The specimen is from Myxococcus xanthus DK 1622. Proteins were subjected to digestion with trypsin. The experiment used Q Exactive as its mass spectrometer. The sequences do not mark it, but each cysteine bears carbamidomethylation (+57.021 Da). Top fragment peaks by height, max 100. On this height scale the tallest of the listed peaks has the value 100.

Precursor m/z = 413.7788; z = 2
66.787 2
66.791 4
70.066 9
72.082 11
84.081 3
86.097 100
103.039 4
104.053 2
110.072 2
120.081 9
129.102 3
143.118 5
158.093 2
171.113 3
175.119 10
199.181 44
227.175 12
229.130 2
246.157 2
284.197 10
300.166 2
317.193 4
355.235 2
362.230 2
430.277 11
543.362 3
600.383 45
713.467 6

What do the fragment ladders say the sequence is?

In neutral form, the 2+ precursor at m/z 413.7788 has a mass of 825.543 Da.

Beginning at water plus a proton (19.018), read the y ions from the C-terminus:
y1 175.119: +156.101 = R
y2 246.157: +71.038 = A
y3 317.193: +71.036 = A
y4 430.277: +113.084 = L/I
y5 543.362: +113.085 = L/I
y6 600.383: +57.021 = G
y7 713.467: +113.084 = L/I
From the end of the y ladder to the whole peptide (MH+): 113.08 = L/I

With a proton (1.007) as the starting point, the b ladder from the N-terminus reads:
b2 227.175: +226.168 = maybe L/I + L/I
b3 284.197: +57.022 = G

We match the spectrum to LLGIIAAR, calculated mass 825.544 Da. The masses do not tell L from I, so that choice is not read from the ladders.

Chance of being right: 0.99
Peak labels: 175.119 y(1), 246.157 y(2), 317.193 y(3), 430.277 y(4), 543.362 y(5), 600.383 y(6), 713.467 y(7), 227.175 b(2), 284.197 b(3), 158.093 y(1)-NH3, 229.130 y(2)-NH3, 300.166 y(3)-NH3, 199.181 a(2), 143.118 internal LG-CO, 171.113 internal LG, 355.235 internal GIIA, 86.097 immonium L/I